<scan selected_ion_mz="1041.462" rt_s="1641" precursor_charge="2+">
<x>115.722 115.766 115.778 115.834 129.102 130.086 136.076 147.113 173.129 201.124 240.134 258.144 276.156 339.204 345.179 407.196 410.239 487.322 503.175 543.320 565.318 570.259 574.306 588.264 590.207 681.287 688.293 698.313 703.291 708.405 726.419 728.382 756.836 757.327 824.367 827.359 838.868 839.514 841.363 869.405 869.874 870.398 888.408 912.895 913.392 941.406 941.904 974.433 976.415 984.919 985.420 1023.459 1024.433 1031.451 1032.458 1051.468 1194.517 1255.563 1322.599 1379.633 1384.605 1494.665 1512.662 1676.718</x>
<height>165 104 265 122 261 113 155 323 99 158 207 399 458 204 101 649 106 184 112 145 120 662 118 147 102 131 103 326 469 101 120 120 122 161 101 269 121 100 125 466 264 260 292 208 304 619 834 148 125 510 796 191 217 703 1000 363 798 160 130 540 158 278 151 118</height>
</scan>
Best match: LSGSGGEDGKYGFEQYMEK, probability 0.99
PTMs: none; Share of listed intensity explained: 77%; Bond coverage: 16 of 18; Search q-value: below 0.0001; Residues whose order the peaks leave open: G5-E7
Fragment assignments: y1 +K 147.11, y2 +E 276.16, y3 +M 407.20, y4 +Y 570.26, y5 +Q 698.31, y6 +E 827.36, y7 +F 974.43, y8 +G 1031.45, y9 +Y 1194.52, y10 +K 1322.60, y11 +G 1379.63, y12 +D 1494.67, y16 2+ 912.90, y17 2+ +G 941.41, y18 2+ +S 984.92, b2 +LS 201.12, b3 +G 258.14, b4 +S 345.18, b7 +GGE 588.26, b8 +D 703.29, b10 +GK 888.41, b11 +Y 1051.47, b13 +GF 1255.56, b14 +E 1384.61, b15 +Q 1512.66, b15 2+ 756.84, y1-H2O 129.10, y1-NH3 130.09, y5-NH3 681.29, y18-NH3 2+ 976.42, b3-H2O 240.13, b10-H2O 870.40, a2 173.13, prec-H2O 2+ 1032.46, immonium Y 136.08, y16 2+ M+1 913.39, y17 2+ M+1 941.90, y18 2+ M+1 985.42

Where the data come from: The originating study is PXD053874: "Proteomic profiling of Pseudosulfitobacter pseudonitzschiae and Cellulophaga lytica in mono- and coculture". The study's record names Cellulophaga lytica and Pseudosulfitobacter pseudonitzschiae. Sample conditions: material: cells from agar colonies; medium: RMAR agar (1.2% agar). The peptides come from proteins digested with trypsin. Instrument used: Orbitrap Exploris 480. Fragmentation used: HCD.